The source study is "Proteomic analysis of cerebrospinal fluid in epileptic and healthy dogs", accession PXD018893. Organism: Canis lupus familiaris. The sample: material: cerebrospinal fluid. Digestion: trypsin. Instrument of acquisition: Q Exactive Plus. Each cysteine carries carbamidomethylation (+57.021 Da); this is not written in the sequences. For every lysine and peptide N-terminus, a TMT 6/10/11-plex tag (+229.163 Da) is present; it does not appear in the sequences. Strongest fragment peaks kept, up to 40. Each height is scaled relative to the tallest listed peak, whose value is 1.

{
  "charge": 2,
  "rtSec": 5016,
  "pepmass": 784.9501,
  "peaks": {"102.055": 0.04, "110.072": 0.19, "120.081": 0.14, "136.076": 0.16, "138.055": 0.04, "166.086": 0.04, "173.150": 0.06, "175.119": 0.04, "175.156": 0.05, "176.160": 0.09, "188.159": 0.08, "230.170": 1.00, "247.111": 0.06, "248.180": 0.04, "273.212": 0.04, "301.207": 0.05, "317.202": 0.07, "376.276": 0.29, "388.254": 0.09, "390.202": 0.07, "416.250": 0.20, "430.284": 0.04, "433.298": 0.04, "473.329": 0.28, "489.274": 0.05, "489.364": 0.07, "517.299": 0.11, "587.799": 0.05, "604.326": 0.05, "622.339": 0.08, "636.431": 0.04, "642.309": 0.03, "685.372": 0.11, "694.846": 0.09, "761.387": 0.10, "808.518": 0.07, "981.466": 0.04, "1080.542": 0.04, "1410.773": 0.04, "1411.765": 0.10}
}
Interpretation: SLSEDYGVLK
How sure: 99%
Modified residues: only the fixed ones | Molecular formula: C65[13C]8H119N13[15N]2O22 | Calculated mass: 1567.8863 Da | Mass error: -0.4 ppm | Bond coverage: 6 of 9 | From protein: Peroxiredoxin-2 (PRDX2, A0A8C0TLA1) | Protein positions: 188-197 | Observed mass: 1567.886 Da
Ion assignments:
102.055 immonium E
136.076 immonium Y
230.170 whole tag
317.202 b1
376.276 y1
430.284 b2
489.364 y2
761.387 b5
808.518 y5
981.466 b7
1080.542 b8